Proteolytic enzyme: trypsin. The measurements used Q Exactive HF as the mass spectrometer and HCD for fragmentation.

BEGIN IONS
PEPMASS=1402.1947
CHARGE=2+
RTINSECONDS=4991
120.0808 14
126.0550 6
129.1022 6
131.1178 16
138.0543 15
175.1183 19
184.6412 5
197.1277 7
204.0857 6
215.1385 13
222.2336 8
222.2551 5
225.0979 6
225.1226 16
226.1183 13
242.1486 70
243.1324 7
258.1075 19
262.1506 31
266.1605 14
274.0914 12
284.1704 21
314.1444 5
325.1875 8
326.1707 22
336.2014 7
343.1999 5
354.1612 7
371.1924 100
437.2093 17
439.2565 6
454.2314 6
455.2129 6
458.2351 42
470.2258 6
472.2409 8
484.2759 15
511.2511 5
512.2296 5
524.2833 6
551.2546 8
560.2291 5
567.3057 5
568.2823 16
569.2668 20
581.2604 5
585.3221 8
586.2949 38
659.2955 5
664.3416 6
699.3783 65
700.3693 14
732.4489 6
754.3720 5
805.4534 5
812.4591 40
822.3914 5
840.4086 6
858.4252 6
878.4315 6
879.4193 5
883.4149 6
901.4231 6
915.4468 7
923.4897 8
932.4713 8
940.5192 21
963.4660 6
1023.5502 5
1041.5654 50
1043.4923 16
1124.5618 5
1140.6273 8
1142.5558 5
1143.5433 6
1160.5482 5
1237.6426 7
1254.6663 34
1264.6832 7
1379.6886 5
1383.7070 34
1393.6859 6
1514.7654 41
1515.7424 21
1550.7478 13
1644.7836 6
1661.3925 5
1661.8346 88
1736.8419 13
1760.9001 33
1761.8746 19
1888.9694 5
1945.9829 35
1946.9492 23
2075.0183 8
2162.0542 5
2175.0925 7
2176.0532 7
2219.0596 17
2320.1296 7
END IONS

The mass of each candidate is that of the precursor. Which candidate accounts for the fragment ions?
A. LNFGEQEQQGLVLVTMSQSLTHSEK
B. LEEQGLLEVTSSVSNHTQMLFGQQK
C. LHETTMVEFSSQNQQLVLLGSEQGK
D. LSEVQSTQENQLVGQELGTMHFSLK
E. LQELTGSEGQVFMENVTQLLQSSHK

Final answer: E, LQELTGSEGQVFMENVTQLLQSSHK. Ion types: b and y; matched: 0 for A, 1 for B, 0 for C, 1 for D and 28 for E.

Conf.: almost certain, 99%
Peak labels: 284.1704 y2; 458.2351 y4; 586.2949 y5; 699.3783 y6; 812.4591 y7; 940.5192 y8; 1041.5654 y9; 1140.6273 y10; 1254.6663 y11; 1383.7070 y12; 1514.7654 y13; 1661.8346 y14; 1760.9001 y15; 1888.9694 y16; 1945.9829 y17; 2075.0183 y18; 2162.0542 y19; 2219.0596 y20; 2320.1296 y21; 1160.5482 y21++; 242.1486 b2; 371.1924 b3; 484.2759 b4; 585.3221 b5; 858.4252 b8; 915.4468 b9; 1043.4923 b10; 1142.5558 b11; 129.1022 y1-H2O; 266.1605 y2-H2O; 568.2823 y5-H2O; 569.2668 y5-NH3; 923.4897 y8-NH3; 1023.5502 y9-H2O; 1237.6426 y11-NH3; 1644.7836 y14-NH3; 225.1226 b2-NH3; 354.1612 b3-NH3; 567.3057 b5-H2O; 840.4086 b8-H2O; 1124.5618 b11-H2O; 343.1999 a3; 1393.6859 precursor-NH3++; 197.1277 internal LT-H2O; 215.1385 internal LT; 225.0979 internal SH; 243.1324 internal EL; 258.1075 internal QE; 472.2409 internal QELT; 120.0808 F immonium